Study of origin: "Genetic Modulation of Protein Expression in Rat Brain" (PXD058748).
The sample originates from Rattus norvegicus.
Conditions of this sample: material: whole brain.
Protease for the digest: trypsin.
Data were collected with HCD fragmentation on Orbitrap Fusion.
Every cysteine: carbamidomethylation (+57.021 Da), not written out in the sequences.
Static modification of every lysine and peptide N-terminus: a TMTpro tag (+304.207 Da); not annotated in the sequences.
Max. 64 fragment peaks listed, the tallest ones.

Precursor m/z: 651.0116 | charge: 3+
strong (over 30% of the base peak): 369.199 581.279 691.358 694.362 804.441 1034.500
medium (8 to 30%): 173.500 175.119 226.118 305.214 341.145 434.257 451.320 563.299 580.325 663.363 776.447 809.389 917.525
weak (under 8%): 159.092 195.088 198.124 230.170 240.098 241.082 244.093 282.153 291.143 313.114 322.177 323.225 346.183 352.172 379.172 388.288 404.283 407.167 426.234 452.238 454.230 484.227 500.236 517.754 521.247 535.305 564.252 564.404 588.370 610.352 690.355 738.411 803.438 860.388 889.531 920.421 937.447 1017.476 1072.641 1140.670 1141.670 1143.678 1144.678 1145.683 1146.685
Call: EEQLIPQDIPDGHR (0.99)
Modified residues: only the fixed ones
Elemental formula: C78[13C]7H136N22[15N]2O28
Matched intensity: 80%
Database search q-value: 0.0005
Neutral mass: 1950.013 Da
Residues whose order the peaks leave open: G12-H13
Fragment matches: y1 = 175.12 | int GH = 195.09 | int PQ-28 = 198.12 | int PQ = 226.12 | int QD = 244.09 | y5^2 = 291.14 | intact tag = 305.21 | int PQD = 341.15 | y3-17 = 352.17 | y3 = 369.20 | int PDGH = 407.17 | b1 = 434.26 | int IPQD = 454.23 | y4 = 484.23 | y9^2 = 517.75 | a2 = 535.31 | b2 = 563.30 | y5-17 = 564.25 | y5 = 581.28 | a3 = 663.36 | b3 = 691.36 | y6 = 694.36 | a4 = 776.45 | b4 = 804.44 | y7 = 809.39 | a5 = 889.53 | b5 = 917.53 | y8-17 = 920.42 | y8 = 937.45 | y9-17 = 1017.48 | y9 = 1034.50